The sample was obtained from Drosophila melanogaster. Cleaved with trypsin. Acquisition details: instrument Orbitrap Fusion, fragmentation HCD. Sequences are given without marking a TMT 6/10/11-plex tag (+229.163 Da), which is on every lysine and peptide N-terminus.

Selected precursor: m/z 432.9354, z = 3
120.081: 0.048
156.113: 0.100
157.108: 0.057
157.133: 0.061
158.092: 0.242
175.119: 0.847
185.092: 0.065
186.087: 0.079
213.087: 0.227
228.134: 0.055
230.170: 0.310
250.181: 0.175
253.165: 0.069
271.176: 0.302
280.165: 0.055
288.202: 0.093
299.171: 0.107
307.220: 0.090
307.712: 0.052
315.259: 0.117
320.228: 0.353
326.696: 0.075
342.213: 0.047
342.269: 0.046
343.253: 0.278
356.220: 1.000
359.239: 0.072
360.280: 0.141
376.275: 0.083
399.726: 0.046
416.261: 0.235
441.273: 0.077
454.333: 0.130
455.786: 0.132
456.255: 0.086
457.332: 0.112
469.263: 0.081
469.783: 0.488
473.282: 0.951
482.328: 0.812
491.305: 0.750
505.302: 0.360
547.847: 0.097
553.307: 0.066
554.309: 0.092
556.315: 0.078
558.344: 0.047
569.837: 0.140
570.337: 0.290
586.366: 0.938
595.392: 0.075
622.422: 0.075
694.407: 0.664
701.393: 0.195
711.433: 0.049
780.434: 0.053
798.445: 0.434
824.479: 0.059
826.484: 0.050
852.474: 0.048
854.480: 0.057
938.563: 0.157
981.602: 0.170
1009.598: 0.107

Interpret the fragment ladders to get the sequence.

The 3+ precursor at m/z 432.9354 corresponds to a neutral mass of 1295.784 Da.

We read the y series from the C-terminus, starting from water plus a proton (19.018):
y1 175.119: +156.101 = R
y2 288.202: +113.083 = L/I
y3 359.239: +71.037 = A
y4 416.261: +57.022 = G
y5 473.282: +57.021 = G
y6 586.366: +113.084 = L/I
y7 701.393: +115.027 = D
y8 798.445: +97.052 = P
Last y -> MH+ (whole peptide): 498.35 = possibly L/I + R, after taking off the terminal +229.16 (order not shown)

b ions read from the N-terminal end; the starting point is a proton (1.007):
b1 343.253: +342.246 = L/I with the terminal +229.16
b? 711.433: +368.180 = an unread stretch
b? 938.563: +227.130 = possibly A + R, or L/I + N, or Q + V (order not shown)
b? 1009.598: +71.035 = A
Taking water and the last b ion from MH+ leaves 269.18 = possibly L/I + R (order not shown)

From b 343.253, y 798.445 and the neutral mass: 156.10 = R

We match the spectrum to LRPDLGGALR, calculated mass 1295.788 Da. The masses do not tell L from I, so that choice is not read from the ladders.

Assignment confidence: 99%
Matched peaks:
* 175.119 = y1
* 288.202 = y2
* 359.239 = y3
* 416.261 = y4
* 473.282 = y5
* 586.366 = y6
* 701.393 = y7
* 798.445 = y8
* 399.726 = y8++
* 343.253 = b1
* 250.181 = b2++
* 711.433 = b4
* 356.220 = b4++
* 441.273 = b6++
* 938.563 = b7
* 469.783 = b7++
* 1009.598 = b8
* 505.302 = b8++
* 157.108 = y1-H2O
* 158.092 = y1-NH3
* 271.176 = y2-NH3
* 342.213 = y3-NH3
* 456.255 = y5-NH3
* 780.434 = y8-H2O
* 469.263 = y9-NH3++
* 482.328 = b2-NH3
* 694.407 = b4-NH3
* 315.259 = a1
* 981.602 = a8
* 185.092 = int. PD-CO
* 186.087 = int. GGA
* 213.087 = int. PD
* 228.134 = int. LGG
* 299.171 = int. LGGA
* 230.170 = whole tag